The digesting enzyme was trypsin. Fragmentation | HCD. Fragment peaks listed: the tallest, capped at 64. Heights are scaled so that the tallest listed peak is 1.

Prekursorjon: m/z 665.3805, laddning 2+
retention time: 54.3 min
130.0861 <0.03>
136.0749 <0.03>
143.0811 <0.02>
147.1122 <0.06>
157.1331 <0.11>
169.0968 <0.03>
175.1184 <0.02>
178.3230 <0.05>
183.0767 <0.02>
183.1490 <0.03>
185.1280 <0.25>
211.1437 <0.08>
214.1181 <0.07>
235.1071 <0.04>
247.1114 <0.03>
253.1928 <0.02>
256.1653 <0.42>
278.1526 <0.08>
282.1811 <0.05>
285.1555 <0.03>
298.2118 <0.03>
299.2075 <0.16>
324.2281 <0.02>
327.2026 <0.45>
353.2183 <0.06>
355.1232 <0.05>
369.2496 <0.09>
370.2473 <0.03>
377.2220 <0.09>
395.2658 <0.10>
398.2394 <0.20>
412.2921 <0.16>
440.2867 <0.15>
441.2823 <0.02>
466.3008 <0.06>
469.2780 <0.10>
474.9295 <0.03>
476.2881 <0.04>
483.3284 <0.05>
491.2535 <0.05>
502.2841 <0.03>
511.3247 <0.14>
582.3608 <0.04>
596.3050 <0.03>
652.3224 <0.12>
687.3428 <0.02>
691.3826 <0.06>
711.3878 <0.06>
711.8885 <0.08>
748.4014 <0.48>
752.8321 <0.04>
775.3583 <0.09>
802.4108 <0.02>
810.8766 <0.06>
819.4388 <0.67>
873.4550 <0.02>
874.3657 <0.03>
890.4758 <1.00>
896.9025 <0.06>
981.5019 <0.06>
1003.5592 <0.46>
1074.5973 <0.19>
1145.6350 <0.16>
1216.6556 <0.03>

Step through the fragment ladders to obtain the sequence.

The precursor appears at m/z 665.3805 with charge 2+; its neutral mass is 1328.746 Da.

y fragments, read from the C-terminus, starting with one water and one proton (19.018):
y1 147.1122: +128.0944 = K
y2 278.1526: +131.0404 = M
y3 377.2220: +99.0694 = V
y4 476.2881: +99.0661 = V
y6 691.3826: +215.0945 = tentatively N + T, or Q + S, order unknown
y7 748.4014: +57.0188 = G
y8 819.4388: +71.0374 = A
y9 890.4758: +71.0370 = A
y10 1003.5592: +113.0834 = L/I
y11 1074.5973: +71.0381 = A
y12 1145.6350: +71.0377 = A
Spacing between the final y ion and MH+: 184.12 = tentatively A + L/I, order unknown

Here is the b series, read from the N-terminus and starting from a proton (1.007):
b2 185.1280: +184.1207 = tentatively A + L/I, order unknown
b3 256.1653: +71.0373 = A
b4 327.2026: +71.0373 = A
b5 440.2867: +113.0841 = L/I
b6 511.3247: +71.0380 = A
b7 582.3608: +71.0361 = A

These singly charged ions give only part of the sequence: {184.1207}AALAAG{215.0945}VVMK. Mass does not tell L from I, so L stands for either.

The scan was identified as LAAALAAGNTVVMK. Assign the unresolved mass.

LA weighs 184.121, for the gap of 184.1207.
NT weighs 215.091, for the gap of 215.0945.
Peptide mass: 1328.749 Da (calculated).

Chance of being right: 99%
Ion assignments:
ion	m/z
y1-NH3	130.0861
internal AA	143.0811
y1	147.1122
a2	157.1331
b2	185.1280
internal AAA	214.1181
b3	256.1653
y2	278.1526
a4	299.2075
b4	327.2026
y3	377.2220
a5	412.2921
b5	440.2867
y4	476.2881
a6	483.3284
y10 2+	502.2841
b6	511.3247
b7	582.3608
y6	691.3826
y7	748.4014
y8-NH3	802.4108
y8	819.4388
y9-NH3	873.4550
y9	890.4758
y10	1003.5592
y11	1074.5973
y12	1145.6350